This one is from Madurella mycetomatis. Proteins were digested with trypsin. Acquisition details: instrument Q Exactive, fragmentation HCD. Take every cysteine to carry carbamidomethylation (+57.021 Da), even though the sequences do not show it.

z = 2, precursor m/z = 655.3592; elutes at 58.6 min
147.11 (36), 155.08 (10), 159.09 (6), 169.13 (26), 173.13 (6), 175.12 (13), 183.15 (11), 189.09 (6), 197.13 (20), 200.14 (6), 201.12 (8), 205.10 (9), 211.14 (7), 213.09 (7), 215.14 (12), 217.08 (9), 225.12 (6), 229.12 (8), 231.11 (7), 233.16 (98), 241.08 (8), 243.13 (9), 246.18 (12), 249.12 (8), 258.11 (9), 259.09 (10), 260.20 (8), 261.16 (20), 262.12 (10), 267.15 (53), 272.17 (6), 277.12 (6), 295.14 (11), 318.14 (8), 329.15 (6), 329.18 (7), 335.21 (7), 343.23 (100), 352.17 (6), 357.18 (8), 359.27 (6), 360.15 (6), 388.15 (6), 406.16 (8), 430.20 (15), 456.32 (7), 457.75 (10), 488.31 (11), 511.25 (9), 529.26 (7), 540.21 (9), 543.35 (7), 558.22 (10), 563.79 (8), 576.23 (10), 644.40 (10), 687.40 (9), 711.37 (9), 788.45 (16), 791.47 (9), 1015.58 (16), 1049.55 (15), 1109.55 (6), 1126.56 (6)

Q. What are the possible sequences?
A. FIEEFTSIPVK
Confidence in the match: 0.90

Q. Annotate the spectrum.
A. 147.11 [y1], 233.16 [a2], 246.18 [y2], 261.16 [b2], 343.23 [y3], 388.15 [EEF-H2O internal], 406.16 [EEF internal], 456.32 [y4], 543.35 [y5], 644.40 [y6], 791.47 [y7], 1049.55 [y9]

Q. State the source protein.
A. Adenylosuccinate synthetase (MMYC01_203064, A0A175W7W3), residues 395 to 405.

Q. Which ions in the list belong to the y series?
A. y1, y2, y3, y4, y5, y6, y7 and y9.

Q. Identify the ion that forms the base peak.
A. m/z 343.23 represents y3, namely the last 3 residues (PVK), charge 1+.

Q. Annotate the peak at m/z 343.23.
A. Peak m/z 343.23 -> y3: the last 3 residues (PVK), charge 1+.